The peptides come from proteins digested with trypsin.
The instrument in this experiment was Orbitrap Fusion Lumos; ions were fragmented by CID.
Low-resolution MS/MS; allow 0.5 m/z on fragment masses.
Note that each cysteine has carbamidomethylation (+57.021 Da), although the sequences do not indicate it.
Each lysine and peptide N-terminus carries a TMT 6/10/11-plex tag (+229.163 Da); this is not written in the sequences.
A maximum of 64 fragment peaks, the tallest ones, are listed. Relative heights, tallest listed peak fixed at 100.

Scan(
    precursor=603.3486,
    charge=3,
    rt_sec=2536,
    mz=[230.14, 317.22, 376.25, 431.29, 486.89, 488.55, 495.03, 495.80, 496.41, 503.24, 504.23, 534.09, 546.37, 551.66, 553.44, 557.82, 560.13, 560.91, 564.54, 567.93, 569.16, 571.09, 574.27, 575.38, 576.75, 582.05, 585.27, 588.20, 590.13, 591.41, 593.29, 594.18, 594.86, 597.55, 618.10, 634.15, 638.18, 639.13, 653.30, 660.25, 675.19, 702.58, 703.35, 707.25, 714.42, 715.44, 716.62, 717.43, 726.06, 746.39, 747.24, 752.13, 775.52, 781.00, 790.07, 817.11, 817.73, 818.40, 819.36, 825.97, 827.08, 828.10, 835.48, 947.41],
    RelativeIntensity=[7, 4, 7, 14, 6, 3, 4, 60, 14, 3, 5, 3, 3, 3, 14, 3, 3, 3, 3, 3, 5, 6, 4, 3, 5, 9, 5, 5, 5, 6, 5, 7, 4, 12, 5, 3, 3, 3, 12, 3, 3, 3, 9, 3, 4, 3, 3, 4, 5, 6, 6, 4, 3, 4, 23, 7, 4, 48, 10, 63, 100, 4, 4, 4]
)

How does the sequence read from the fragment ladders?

The precursor, m/z 603.3486 with charge state 3+, has neutral mass 1807.024 Da.

b series from the N-terminal end, starting value H+ (1.007):
b1 317.22: +316.21 = S with the terminal +229.16
b2 503.24: +186.02 = W
b3 574.27: +71.03 = A
b4 703.35: +129.08 = E
b5 818.40: +115.05 = D
b6 947.41: +129.01 = E
Beyond the last b ion, up to the whole peptide (MH+, less water): 842.61 = a stretch that the mass alone does not identify

Together the steps give SWAEDE[842.61], with each open stretch written as its mass.

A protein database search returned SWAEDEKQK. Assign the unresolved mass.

Gap 842.61 -> K[+229.1629]QK[+229.1629] (842.574)
The whole peptide comes to 1807.008 Da, against 1807.024 measured.

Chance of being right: 0.99
Fragment annotation:
376.25,y1
504.23,y2
431.29,y3++
495.80,y4++
553.44,y5++
317.22,b1
503.24,b2
574.27,b3
703.35,b4
818.40,b5
947.41,b6
546.37,a3
653.30,y7++ or b7++
597.55,parent-H2O+++
819.36,b5 isotope